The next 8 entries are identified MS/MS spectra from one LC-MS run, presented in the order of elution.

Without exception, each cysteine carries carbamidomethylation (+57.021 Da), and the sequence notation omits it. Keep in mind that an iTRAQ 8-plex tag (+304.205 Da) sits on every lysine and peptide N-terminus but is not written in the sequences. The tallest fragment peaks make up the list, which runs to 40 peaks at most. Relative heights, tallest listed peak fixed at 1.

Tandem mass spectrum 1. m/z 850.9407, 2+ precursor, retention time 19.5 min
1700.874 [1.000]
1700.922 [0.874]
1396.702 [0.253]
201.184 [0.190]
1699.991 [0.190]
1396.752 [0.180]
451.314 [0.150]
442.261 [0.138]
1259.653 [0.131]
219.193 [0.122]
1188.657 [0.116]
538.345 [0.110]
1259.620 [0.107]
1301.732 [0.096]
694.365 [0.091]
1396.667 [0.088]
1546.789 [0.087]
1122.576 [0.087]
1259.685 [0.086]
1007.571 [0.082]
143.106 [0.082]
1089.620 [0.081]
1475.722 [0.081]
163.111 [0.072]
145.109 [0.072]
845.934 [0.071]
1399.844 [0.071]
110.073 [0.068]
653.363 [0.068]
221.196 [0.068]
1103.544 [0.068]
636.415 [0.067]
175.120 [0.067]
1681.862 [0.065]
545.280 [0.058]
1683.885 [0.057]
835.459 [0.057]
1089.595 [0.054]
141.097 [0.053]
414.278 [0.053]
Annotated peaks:
110.073  Imm-H
175.120  y1
414.278  a1
442.261  b1
694.365  b3
1007.571  y8
1122.576  y9
1259.653  y10
1700.922  precursor
Candidate sequences:
1) HHDLVYTLGWR, 90%

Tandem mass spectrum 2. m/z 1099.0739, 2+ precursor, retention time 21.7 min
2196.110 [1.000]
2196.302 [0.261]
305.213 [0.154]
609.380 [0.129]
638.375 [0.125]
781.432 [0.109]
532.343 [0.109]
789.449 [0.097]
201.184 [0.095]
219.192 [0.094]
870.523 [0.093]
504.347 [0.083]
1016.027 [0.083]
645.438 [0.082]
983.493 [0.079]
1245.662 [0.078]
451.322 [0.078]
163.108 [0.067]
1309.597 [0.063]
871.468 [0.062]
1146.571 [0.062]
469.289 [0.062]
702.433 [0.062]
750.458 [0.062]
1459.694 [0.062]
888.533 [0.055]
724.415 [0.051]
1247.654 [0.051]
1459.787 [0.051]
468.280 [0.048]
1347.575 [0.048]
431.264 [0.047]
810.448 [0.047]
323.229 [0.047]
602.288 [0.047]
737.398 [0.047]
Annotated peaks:
305.213  tag ion
451.322  y1
504.347  a2
532.343  b2
609.380  y3
645.438  b3
702.433  b4
724.415  y4
781.432  y5
789.449  b5
870.523  b6-H2O
888.533  b6
983.493  y7
1146.571  y8
1309.597  y9
Candidate sequences:
1) NLIGSVYYSDGDSAK, 99%

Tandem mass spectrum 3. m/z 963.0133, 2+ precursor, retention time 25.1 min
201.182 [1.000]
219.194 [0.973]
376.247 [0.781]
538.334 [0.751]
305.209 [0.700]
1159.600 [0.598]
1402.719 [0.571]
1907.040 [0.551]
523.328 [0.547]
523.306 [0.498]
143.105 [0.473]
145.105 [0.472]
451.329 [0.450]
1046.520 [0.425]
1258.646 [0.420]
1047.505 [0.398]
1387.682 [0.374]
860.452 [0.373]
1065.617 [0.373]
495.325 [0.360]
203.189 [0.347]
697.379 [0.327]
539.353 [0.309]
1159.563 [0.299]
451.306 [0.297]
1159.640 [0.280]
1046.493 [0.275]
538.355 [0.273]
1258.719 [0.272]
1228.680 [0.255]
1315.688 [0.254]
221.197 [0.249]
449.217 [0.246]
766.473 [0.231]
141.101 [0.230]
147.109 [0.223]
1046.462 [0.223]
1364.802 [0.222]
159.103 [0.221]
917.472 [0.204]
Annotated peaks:
305.209  tag ion
376.247  b1
451.329  y1
495.325  a2
523.328  b2
538.355  y2
697.379  b4
766.473  y4
860.452  b5
917.472  b6
1046.520  b7
1047.505  b7 iso1
1065.617  y7
1159.600  b8
1228.680  y8
1258.646  b9
1315.688  y9
1387.682  b10
1402.719  y10
Candidate sequences:
1) AFSSYGEIVESK, 99%

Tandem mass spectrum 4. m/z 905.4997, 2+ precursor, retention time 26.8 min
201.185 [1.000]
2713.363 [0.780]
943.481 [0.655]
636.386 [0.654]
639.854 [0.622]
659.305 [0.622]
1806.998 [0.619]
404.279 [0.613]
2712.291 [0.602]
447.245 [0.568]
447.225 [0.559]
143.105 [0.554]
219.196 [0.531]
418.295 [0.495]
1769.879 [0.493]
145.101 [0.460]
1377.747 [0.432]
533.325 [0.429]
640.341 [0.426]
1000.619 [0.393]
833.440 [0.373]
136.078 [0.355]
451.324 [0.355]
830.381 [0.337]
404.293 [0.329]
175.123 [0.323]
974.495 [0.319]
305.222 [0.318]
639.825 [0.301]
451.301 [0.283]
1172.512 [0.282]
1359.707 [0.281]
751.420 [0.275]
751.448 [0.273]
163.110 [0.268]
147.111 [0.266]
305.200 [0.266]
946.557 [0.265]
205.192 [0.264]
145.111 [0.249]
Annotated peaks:
404.279  b1
451.324  y1
533.325  b2
636.386  y3
751.420  y4
833.440  b5
946.557  b6
1359.707  b10
Candidate sequences:
1) VEGGWILDGQK, 99%

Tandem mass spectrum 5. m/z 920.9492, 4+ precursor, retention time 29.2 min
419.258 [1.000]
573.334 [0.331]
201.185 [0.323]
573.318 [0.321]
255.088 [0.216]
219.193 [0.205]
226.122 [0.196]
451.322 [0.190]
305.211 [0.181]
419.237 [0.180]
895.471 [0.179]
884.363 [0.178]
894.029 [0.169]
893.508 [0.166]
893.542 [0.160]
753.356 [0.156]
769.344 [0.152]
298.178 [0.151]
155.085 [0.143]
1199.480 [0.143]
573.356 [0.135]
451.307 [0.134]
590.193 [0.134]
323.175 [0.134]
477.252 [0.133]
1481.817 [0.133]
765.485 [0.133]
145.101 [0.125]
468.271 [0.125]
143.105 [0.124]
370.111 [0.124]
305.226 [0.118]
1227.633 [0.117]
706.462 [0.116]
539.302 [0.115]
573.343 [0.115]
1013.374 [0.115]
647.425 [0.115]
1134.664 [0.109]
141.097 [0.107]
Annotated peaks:
226.122  int PGA
298.178  int PIS
305.211  tag ion
323.175  int PPQ
419.258  b1
477.252  int PGPPQ
573.334  b3
769.344  y6
884.363  y7
895.471  b6
1013.374  y8
1199.480  y10
1227.633  precursor+++
Candidate sequences:
1) NPGPPQFEGPGADAKPISLSVEDQDYMGR, 90%

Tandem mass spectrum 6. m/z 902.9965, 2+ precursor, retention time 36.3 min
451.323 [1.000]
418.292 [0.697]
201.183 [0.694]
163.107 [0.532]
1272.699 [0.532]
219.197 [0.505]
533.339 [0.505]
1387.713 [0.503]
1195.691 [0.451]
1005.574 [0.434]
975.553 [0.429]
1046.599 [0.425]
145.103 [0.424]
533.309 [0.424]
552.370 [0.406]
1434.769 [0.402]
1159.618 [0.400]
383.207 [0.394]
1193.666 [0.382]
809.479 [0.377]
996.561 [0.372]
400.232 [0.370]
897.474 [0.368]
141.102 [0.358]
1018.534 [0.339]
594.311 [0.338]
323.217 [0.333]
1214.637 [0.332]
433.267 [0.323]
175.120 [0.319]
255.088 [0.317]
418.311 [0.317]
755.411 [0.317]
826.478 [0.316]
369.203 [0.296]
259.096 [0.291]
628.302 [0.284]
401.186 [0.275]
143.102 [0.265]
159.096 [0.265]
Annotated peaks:
175.120  y1
383.207  y3-NH3
400.232  y3
418.292  b1
533.309  b2
755.411  y7
809.479  b4
826.478  y8
897.474  y9
996.561  y10
1159.618  y11
1272.699  y12
1387.713  y13
Candidate sequences:
1) LDLYVAAAGINPQR, 99%

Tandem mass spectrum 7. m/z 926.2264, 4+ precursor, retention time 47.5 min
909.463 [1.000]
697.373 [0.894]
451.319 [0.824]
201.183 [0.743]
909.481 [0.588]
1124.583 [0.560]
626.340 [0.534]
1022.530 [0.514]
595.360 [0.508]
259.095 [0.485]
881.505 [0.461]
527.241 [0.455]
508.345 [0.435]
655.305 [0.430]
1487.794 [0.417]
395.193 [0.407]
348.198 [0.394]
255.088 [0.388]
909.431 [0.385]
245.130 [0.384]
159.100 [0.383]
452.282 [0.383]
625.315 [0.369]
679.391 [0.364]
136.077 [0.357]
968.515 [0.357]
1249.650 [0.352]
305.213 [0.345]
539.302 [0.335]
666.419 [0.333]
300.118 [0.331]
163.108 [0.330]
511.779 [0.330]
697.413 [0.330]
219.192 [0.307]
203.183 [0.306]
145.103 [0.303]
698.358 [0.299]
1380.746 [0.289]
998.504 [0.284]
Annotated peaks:
245.130  int PF
300.118  int SPD
305.213  tag ion
451.319  y1
452.282  b1
508.345  y2
527.241  int PDSLN
539.302  b2
595.360  y3
626.340  b3
655.305  int PDSLNQ
666.419  y4
679.391  b4-H2O
697.373  b4
881.505  y7
909.463  b6
968.515  y8
1022.530  b7
1124.583  y10
1249.650  b10-H2O
1380.746  b11
Candidate sequences:
1) FSSAPDLSSALSPDSLNQPFVIGVSGGTASGK, 90%

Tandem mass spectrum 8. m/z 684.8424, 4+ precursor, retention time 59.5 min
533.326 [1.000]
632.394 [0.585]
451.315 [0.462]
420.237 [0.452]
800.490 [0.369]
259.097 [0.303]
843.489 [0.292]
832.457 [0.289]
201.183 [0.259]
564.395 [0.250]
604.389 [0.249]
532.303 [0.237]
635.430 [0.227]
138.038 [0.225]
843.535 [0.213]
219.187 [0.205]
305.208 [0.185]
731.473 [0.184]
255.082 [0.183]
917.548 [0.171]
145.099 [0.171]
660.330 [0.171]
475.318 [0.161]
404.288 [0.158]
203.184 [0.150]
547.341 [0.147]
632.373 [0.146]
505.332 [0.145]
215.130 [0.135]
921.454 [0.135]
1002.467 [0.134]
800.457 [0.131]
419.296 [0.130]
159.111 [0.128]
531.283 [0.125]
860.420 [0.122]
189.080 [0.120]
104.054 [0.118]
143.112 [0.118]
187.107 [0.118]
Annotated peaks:
104.054  Imm-M
305.208  tag ion
404.288  b1
475.318  b2
531.283  y4
660.330  y5
832.457  b5
860.420  y7
1002.467  y9
Candidate sequences:
1) VANENIEGLMMDIAAAEEEINR, 90%

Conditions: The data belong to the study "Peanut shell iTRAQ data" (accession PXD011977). Sample from Arachis hypogaea. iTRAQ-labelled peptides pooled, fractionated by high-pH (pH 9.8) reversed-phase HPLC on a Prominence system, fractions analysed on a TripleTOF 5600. Sample details: run type: fraction series; material: shell; extract: high-pH reversed-phase peptide fraction; itraq channels: mixed treatment conditions. Enzyme: trypsin. Acquisition instrument: TripleTOF 5600.